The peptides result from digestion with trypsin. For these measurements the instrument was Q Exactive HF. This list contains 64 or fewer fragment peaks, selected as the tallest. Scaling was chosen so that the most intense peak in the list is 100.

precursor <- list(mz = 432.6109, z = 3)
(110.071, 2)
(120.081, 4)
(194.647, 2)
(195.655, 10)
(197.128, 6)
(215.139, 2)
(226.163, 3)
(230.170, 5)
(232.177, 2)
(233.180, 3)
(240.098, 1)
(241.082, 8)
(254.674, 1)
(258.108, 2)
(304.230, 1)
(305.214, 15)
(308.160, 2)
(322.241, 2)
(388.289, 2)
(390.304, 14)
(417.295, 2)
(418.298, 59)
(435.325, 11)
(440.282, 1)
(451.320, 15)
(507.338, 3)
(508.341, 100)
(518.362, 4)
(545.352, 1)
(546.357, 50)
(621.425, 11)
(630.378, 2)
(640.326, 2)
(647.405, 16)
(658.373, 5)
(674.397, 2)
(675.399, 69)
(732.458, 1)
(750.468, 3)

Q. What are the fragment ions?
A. y1 at 451.320; y1++ at 226.163; y2 at 508.341; y2++ at 254.674; y3 at 621.425; y4 at 750.468; b1 at 418.298; b3 at 546.357; b4 at 675.399; y4-H2O at 732.458; a1 at 390.304; a3 at 518.362; a4 at 647.405; int. GAE-H2O at 240.098; int. GAE at 258.108; tag ion at 305.214

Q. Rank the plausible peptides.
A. [TMTpro]-LGAELGK[TMTpro] 0.99

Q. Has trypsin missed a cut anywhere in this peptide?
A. It has none.

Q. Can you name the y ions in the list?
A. y1, y2, y3 and y4.

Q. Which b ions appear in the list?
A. b1, b3 and b4.